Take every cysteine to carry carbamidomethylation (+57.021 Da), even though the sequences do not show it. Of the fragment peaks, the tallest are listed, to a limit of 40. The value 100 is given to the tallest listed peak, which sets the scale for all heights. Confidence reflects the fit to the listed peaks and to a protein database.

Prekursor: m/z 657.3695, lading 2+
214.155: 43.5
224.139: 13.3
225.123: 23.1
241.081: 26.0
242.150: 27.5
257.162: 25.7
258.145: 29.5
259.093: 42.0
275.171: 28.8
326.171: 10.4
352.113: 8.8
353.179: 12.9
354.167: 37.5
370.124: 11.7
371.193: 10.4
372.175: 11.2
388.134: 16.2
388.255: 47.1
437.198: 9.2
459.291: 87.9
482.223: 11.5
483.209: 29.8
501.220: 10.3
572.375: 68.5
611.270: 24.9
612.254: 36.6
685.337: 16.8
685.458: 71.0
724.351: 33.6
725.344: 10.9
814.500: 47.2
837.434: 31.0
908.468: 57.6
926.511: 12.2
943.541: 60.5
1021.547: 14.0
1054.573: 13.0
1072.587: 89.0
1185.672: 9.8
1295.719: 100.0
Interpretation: QLEEELLALQK
Confidence in the match: 99%
Mods: none | Molecular formula: C58H100N14O20 | Residues whose order the peaks leave open: Q10-K11
Annotation: {"a2": 214.155, "b2-H2O": 224.139, "b2-NH3": 225.123, "int. EE-H2O": 241.081, "b2": 242.150, "y2-H2O": 257.162, "y2-NH3": 258.145, "int. EE": 259.093, "y2": 275.171, "b3-H2O": 353.179, "b3-NH3": 354.167, "int. EEE-H2O": 370.124, "b3": 371.193, "int. LEE": 372.175, "int. EEE": 388.134, "y3": 388.255, "y4": 459.291, "b4-H2O": 482.223, "b4-NH3": 483.209, "int. LEEE": 501.220, "y5": 572.375, "b5-H2O": 611.270, "b5-NH3": 612.254, "y6": 685.458, "b6-H2O": 724.351, "y7": 814.500, "b7-H2O": 837.434, "b8-H2O": 908.468, "y8-NH3": 926.511, "y8": 943.541, "b9-H2O": 1021.547, "y9-H2O": 1054.573, "y9": 1072.587, "y10": 1185.672}

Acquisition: Sample species: Oncorhynchus mykiss. The sample: material: posterior intestinal mucosa; treatment: mock exposure (sterile tryptic soya broth); time: 3 days post exposure; extract: FASP tryptic digest. Digestion of the proteins employed trypsin. The mass spectrometer used for acquisition was TripleTOF 5600.